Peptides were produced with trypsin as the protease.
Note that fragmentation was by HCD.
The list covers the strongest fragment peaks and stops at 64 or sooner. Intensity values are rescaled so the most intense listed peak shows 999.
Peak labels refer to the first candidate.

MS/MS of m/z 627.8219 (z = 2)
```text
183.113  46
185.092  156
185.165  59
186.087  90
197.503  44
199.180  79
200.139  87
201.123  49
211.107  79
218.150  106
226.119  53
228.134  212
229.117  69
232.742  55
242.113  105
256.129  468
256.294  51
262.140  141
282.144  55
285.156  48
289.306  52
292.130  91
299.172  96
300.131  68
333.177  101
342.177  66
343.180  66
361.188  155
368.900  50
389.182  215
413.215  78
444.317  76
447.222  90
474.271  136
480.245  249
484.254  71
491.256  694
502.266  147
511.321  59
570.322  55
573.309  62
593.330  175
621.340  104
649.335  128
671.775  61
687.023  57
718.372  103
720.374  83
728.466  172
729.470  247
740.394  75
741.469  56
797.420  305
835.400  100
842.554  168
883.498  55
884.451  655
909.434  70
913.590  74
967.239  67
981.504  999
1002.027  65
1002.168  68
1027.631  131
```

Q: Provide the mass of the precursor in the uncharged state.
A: With 1.00728 as the proton mass, (m/z − 1.00728) × 2 = 1253.629 Da.

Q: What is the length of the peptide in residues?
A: 12 amino acid residues.

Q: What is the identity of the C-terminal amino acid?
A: Lysine (K)

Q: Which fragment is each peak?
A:
* 981.504 = y9
* 491.256 = y9++
* 884.451 = y8
* 256.129 = b3-H2O
* 797.420 = y7
* 480.245 = y4
* 389.182 = int PSGF
* 593.330 = y5
* 185.092 = int PS
* 502.266 = int PSGFL
* 262.140 = y2
* 649.335 = int PSGFLF
* 242.113 = int PSG
* 333.177 = y3
* 292.130 = int SGF
* 447.222 = int LFAD
* 740.394 = y6

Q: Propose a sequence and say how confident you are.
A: SSVPSGFLFADK
ID confidence: confident, 99%
Close rivals: -
Likely also present: INNALGQVLLAK, charge 2, m/z 627.38; its peaks: y2 218.150, b2 228.134, b3 342.177, b4 413.215, y4 444.317, y7 728.466